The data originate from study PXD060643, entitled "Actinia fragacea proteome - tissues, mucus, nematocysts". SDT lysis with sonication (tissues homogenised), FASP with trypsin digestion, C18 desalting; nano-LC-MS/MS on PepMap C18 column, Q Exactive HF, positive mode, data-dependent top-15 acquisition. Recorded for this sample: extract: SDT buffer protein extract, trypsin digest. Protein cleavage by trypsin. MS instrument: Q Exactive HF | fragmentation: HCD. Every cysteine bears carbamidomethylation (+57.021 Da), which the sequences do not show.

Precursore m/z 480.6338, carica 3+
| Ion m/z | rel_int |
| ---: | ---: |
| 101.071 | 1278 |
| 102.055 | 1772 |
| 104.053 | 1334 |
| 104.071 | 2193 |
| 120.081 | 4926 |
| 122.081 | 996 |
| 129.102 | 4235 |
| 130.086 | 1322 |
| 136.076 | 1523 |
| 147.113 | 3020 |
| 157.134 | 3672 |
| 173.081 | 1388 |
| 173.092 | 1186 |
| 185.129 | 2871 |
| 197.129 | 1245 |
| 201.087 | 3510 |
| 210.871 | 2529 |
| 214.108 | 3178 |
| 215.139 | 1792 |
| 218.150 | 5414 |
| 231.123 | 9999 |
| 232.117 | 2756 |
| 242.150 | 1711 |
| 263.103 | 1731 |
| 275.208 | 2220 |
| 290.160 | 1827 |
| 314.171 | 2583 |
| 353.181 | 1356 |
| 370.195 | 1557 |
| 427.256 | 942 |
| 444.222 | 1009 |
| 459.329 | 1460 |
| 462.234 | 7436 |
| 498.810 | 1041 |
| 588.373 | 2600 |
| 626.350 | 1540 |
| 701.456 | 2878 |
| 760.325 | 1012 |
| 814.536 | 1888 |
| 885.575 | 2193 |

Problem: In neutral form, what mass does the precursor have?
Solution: Mass (neutral) 1438.880 Da, computed as (m/z − 1.00728) × 3.

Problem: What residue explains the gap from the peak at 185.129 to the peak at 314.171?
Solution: It works out to 129.042, which fits glutamate (E) (residue mass 129.043).

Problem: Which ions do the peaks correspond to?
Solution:
mz,ion
101.071,immonium Q
102.055,immonium E
129.102,y1-H2O+
130.086,y1-NH3+
147.113,y1+
157.134,a2+
185.129,b2+
275.208,y2+
314.171,b3+
427.256,b4+
459.329,y4+
498.810,y9-NH3++
588.373,y5+
626.350,b6+
701.456,y6+
814.536,y7+
885.575,y8+

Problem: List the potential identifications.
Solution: IAELQALIEALKK (0.99)

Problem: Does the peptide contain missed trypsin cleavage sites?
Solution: 1, located after K12.

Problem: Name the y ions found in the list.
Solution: y1, y2, y4, y5, y6, y7 and y8.

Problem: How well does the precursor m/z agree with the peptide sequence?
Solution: From the calculated m/z, 480.6326, an error of +2.5 ppm follows.